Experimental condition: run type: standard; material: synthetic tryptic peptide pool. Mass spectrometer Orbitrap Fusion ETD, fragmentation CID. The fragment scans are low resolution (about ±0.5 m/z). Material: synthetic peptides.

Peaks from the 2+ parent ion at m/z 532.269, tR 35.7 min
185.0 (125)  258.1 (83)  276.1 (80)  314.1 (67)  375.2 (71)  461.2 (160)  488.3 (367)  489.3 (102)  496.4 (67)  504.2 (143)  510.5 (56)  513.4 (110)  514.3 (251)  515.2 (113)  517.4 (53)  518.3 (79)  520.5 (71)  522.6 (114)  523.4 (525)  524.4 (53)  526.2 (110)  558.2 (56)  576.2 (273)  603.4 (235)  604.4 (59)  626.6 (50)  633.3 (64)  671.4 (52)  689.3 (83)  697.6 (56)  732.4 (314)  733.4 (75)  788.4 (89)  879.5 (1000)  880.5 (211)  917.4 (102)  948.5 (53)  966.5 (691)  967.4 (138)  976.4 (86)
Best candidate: PSFEDLVEK [99%]
Mods: none
Explained intensity: 77%
Backbone bonds with an ion: 8 of 8
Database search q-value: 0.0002
Peak assignments:
- 185.0: b(2)
- 258.1: y(2)-H2O
- 276.1: y(2)
- 314.1: b(3)-H2O
- 375.2: y(3)
- 461.2: b(4)
- 488.3: y(4)
- 489.3: y(4)+i
- 523.4: precursor-H2O²⁺
- 558.2: b(5)-H2O
- 576.2: b(5)
- 603.4: y(5)
- 604.4: y(5)+i
- 671.4: b(6)-H2O
- 689.3: b(6)
- 732.4: y(6)
- 733.4: y(6)+i
- 788.4: b(7)
- 879.5: y(7)
- 880.5: y(7)+i
- 917.4: b(8)
- 948.5: y(8)-H2O
- 966.5: y(8)
- 967.4: y(8)+i